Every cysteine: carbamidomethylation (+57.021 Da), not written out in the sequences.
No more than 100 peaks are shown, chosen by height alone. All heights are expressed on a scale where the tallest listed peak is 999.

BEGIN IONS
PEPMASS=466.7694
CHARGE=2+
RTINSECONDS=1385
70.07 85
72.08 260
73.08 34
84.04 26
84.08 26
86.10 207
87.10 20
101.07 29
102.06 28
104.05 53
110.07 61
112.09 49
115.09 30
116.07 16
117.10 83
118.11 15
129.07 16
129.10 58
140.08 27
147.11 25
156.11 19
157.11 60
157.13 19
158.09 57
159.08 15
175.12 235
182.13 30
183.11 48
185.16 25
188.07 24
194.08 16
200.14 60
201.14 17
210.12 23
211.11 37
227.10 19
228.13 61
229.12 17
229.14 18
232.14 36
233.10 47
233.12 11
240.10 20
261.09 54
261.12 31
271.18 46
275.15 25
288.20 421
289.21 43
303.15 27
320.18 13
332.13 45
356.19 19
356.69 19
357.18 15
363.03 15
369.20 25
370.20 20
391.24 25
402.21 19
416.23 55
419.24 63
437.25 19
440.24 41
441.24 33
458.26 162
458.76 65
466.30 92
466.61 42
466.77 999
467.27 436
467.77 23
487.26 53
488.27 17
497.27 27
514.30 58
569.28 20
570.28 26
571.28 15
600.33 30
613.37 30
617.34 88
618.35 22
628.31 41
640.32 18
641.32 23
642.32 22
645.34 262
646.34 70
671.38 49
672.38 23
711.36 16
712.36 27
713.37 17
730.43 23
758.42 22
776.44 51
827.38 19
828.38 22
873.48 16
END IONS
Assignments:
m/z 175.12: y_1 +R
m/z 288.20: y_2 +L
m/z 514.30: y_4 +PE
m/z 613.37: y_5 +V
m/z 776.44: y_6 +Y
m/z 320.18: b_2 +RY
m/z 419.24: b_3 +V
m/z 645.34: b_5 +PE
m/z 758.42: b_6 +L
m/z 157.11: y_1-H2O
m/z 158.09: y_1-NH3
m/z 271.18: y_2-NH3
m/z 497.27: y_4-NH3
m/z 303.15: b_2-NH3
m/z 402.21: b_3-NH3
m/z 628.31: b_5-NH3
m/z 391.24: a_3
m/z 617.34: a_5
m/z 730.43: a_6
m/z 458.26: precursor-NH3++
m/z 466.77: precursor++
m/z 227.10: int. PE
m/z 70.07: imm. P
m/z 72.08: imm. V
m/z 84.04: imm. E-H2O
m/z 86.10: imm. L/I
m/z 102.06: imm. E
m/z 112.09: imm. R-NH3
m/z 73.08: imm. V M+1
m/z 87.10: imm. L/I M+1
m/z 289.21: y_2 M+1
m/z 458.76: precursor-NH3++ M+1
m/z 467.27: precursor++ M+1
m/z 467.77: precursor++ M+2
m/z 618.35: a_5 M+1
m/z 646.34: b_5 M+1
Leading candidate: RYVPELR (confidence 99%)
Modified residues: none
Formula: C42H69N13O11
Monoisotopic mass: 931.5240 Da
Mass error: +0.3 ppm
Share of listed intensity explained: 68%
Bonds covered: 5 of 6
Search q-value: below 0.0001
Protein: Enzyme putative FAD/NAD(P)-binding domain (FRAAL4528, Q0RH63)
Residues: 325-331
Protein's organism: Frankia alni
Measured neutral mass: 931.524 Da
Residues the ladder does not order: P4-E5

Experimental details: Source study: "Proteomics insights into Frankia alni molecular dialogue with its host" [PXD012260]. The sample material stems from Frankia alni ACN14a. Conditions of this sample: strain: ACN14a. The enzyme used for digestion was trypsin. The mass spectrometer was Q Exactive.